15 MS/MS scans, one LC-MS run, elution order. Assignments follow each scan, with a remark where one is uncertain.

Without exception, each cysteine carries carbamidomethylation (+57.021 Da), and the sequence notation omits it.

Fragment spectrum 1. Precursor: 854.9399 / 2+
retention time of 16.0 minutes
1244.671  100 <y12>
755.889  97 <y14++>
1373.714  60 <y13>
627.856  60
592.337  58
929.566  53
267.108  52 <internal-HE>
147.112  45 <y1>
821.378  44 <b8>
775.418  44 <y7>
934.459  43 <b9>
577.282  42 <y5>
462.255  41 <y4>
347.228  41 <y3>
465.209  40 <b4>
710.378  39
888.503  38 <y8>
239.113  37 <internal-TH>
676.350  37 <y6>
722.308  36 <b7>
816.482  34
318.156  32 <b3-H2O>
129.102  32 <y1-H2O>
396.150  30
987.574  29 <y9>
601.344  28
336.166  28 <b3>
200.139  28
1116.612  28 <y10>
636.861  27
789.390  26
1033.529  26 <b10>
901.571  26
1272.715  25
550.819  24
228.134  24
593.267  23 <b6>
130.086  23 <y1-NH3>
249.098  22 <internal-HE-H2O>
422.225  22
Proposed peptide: PTHEGAEVIVVDDSIK, probability 99%

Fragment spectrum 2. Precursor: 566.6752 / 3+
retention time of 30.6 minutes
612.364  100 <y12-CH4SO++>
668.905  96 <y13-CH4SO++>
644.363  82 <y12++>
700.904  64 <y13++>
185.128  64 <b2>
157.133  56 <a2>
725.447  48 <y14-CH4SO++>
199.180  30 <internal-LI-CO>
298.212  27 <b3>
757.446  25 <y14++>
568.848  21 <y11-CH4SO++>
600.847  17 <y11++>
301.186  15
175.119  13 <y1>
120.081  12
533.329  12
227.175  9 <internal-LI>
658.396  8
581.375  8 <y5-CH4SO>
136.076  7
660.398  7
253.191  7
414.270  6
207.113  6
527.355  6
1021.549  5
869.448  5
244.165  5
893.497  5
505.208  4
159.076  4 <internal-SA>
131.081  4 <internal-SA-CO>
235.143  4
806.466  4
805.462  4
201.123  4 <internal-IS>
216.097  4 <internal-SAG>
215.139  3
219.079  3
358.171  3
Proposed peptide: ALIISAGSALRPLLM(+15.99)R, probability 40%

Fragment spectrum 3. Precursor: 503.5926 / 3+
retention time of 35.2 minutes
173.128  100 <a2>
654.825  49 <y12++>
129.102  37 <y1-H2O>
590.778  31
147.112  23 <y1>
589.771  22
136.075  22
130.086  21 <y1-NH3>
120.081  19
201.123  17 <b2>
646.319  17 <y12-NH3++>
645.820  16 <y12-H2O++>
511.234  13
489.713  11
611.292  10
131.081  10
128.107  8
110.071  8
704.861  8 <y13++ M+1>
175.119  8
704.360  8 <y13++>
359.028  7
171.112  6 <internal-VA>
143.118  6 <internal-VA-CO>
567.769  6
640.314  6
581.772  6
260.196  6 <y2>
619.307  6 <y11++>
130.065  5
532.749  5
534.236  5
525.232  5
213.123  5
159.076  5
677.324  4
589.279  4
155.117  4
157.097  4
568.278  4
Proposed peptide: TVAVNLEGIENALK and a calcium ion in place of two protons (+37.947 Da), position not fixed by the fragments, probability 40%

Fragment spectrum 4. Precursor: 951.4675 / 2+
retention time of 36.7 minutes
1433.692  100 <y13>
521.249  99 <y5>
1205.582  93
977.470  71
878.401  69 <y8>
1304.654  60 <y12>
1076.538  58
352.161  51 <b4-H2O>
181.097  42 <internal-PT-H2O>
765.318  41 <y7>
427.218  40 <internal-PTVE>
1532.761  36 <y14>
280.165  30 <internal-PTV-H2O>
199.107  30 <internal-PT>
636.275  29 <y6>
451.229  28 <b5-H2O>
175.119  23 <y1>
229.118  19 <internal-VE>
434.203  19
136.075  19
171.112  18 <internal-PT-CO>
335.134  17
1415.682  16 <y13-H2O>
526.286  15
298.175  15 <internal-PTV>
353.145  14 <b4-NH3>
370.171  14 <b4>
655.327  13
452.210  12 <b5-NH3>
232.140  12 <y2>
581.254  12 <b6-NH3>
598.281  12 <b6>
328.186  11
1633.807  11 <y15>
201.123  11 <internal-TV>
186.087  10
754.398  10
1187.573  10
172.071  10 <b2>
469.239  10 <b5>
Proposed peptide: GNPTVEAE(+14.02)VILEDGTMGR, probability 80%

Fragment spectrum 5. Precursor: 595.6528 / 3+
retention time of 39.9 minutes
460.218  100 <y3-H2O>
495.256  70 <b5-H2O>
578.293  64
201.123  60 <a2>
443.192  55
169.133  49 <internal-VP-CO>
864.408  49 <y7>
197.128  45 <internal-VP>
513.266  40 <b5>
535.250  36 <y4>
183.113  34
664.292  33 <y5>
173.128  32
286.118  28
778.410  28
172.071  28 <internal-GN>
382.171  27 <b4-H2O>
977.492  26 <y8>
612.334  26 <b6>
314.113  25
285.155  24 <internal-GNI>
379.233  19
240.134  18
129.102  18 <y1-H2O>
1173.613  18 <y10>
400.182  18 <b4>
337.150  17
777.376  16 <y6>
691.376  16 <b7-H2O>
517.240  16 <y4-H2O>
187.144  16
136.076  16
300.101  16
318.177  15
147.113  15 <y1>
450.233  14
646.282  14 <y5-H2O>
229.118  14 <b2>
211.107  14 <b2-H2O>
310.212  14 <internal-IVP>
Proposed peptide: EVGNIVPVISIEGW(+15.99)EK, probability 70%

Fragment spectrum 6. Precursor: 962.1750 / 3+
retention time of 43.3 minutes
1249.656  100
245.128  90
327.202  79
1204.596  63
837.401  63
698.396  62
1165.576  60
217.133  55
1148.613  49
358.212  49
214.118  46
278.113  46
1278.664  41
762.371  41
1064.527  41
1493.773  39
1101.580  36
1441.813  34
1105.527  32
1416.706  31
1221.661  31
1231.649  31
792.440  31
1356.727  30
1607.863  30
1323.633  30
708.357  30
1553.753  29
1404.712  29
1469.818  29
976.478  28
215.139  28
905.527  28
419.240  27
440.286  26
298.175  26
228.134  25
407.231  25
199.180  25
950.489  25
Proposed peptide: unidentified

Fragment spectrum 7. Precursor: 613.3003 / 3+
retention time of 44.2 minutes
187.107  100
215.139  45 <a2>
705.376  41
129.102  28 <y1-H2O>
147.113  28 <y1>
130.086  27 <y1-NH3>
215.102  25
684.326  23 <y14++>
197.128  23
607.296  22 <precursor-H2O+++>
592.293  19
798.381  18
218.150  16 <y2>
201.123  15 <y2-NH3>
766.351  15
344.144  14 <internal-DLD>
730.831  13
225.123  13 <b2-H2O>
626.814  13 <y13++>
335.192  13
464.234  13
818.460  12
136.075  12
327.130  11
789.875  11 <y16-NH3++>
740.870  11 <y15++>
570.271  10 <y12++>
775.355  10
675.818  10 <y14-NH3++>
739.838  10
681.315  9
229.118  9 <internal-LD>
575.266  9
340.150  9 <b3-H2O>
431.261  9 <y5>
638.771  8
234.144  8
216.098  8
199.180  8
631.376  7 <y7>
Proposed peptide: ELDLDIVGNAESIAAAAK, carrying a calcium ion in place of two protons (+37.947 Da) at an undetermined site, probability 90%

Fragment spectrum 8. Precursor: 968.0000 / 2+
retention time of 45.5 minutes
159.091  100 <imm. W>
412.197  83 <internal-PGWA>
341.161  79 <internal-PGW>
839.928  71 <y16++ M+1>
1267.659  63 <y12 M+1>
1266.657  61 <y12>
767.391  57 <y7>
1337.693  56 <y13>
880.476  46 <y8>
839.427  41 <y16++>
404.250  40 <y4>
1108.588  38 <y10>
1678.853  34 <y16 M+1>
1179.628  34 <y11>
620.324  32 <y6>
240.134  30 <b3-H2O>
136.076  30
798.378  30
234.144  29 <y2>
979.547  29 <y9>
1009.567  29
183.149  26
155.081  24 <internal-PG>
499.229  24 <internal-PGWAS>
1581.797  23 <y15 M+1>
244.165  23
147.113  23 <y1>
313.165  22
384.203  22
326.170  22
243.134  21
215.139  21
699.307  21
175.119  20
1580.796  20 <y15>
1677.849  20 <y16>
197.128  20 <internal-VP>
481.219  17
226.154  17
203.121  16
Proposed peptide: ASVPGWASAEVIFSEGLSK, probability 99%

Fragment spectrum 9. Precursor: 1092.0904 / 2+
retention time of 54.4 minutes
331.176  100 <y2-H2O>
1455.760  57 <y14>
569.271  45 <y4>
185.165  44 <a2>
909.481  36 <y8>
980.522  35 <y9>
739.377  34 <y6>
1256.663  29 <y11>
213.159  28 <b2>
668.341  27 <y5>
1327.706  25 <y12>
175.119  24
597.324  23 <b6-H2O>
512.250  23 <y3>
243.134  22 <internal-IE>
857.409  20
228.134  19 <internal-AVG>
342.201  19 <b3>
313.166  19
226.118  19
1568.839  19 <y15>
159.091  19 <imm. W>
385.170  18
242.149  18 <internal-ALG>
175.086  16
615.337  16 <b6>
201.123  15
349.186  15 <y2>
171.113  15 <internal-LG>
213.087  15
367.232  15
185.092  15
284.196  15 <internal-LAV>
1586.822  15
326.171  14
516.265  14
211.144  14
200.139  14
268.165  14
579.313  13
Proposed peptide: VIETTALGAAYLAGLAVGYW(+15.99)K, probability 75%

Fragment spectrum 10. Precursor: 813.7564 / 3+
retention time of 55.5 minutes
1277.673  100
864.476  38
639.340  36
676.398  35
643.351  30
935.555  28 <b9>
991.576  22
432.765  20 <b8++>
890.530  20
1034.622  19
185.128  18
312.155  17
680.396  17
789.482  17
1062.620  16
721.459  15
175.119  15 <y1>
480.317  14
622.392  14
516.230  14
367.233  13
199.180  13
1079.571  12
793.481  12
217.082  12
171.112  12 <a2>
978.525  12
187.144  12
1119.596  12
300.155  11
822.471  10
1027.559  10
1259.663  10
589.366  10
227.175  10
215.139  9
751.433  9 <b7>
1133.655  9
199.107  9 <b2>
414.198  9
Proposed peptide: PTRSPLVIAALFSFESMDSRGR with an M+2 precursor, probability 15% / M(+15.99)NNELILVLDFGGQYNQLIAR with an M+2 precursor, probability 10%

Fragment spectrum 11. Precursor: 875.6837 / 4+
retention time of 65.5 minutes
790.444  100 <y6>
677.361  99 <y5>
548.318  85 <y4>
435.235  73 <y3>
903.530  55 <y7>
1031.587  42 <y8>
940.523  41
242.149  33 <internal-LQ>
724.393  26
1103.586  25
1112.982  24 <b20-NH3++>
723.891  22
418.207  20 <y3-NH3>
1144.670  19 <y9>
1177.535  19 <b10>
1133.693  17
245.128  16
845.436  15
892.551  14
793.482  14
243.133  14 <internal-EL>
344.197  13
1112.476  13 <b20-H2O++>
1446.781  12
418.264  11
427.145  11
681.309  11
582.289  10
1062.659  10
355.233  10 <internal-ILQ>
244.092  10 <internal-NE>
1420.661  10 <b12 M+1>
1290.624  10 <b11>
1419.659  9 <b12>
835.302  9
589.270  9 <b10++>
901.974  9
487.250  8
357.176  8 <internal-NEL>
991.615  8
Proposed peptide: ITKPEDSYNELESM(+15.99)VSDAESILQLLELPYR with an M+1 precursor, probability 90%

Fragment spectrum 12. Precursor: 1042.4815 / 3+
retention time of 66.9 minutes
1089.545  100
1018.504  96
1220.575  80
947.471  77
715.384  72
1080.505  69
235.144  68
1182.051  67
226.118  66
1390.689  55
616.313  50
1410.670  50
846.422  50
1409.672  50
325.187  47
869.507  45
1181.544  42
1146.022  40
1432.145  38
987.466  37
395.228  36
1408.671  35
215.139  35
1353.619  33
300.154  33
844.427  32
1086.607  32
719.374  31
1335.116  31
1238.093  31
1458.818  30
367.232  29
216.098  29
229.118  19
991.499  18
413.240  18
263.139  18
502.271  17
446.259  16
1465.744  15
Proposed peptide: unknown

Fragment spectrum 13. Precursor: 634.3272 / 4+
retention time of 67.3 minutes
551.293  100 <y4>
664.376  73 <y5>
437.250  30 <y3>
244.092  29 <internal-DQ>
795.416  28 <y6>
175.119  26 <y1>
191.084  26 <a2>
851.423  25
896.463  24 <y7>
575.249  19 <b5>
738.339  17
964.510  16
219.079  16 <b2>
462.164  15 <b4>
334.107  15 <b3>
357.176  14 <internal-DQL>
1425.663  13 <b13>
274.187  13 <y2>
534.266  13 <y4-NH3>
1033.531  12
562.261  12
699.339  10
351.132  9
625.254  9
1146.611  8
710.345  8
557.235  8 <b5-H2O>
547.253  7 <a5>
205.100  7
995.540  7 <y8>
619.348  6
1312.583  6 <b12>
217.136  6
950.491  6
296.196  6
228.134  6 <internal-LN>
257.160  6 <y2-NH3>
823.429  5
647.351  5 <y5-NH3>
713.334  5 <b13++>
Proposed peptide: SMDQLIAETEHGIIVTMLNYVR with an M+1 precursor, probability 99%

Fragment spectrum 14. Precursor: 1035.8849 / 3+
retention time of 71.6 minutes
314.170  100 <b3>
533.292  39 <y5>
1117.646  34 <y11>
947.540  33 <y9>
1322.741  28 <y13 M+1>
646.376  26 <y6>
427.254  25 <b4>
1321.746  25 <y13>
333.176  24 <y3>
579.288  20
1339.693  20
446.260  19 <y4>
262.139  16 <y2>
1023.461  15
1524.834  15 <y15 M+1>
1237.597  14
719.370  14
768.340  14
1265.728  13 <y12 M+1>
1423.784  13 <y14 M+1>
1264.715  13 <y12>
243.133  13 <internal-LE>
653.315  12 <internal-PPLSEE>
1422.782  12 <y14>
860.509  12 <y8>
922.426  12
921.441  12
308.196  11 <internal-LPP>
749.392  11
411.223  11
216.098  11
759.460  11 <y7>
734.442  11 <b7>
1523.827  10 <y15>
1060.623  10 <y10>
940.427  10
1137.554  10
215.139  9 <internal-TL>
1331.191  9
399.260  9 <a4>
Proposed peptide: ALELPPLSEEDATTLTTGFGLSTILSLADK with an M+2 precursor, probability 99%

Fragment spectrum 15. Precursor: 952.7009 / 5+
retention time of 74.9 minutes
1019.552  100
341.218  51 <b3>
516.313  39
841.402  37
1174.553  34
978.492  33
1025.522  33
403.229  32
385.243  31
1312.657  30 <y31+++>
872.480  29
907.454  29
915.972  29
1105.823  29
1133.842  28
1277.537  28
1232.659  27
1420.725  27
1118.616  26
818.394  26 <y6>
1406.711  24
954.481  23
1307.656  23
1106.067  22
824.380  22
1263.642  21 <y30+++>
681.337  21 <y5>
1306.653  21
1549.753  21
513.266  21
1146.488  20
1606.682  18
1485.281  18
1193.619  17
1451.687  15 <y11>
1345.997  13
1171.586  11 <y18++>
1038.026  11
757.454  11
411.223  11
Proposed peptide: NLLGTIIVFMLVDKDYILQLDYKEELIDYIEN(+0.98)IHNYWAK, probability 20% / NLLGTIIVFMLVDKDYILQLDYKEELIDYIENIHNYWAK with an M+1 precursor, probability 20% / NLLGTIIVFMLVDKDYILQ(+0.98)LDYKEELIDYIENIHNYWAK, probability 5%

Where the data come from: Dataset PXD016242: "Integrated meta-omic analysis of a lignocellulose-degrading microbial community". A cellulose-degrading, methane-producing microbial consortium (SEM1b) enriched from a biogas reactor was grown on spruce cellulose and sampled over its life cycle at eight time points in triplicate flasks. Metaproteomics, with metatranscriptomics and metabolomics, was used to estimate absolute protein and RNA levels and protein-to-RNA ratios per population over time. Conditions of this sample: organism: SEM1b microbial consortium (Ruminiclostridium thermocellum, Coprothermobacter proteolyticus, Methanothermobacter thermautotrophicus and others); material: cells from culture; medium: spruce cellulose medium; time: 18 h. Protease for the digest: trypsin. The mass spectrometer used was Q Exactive, with HCD as the fragmentation method.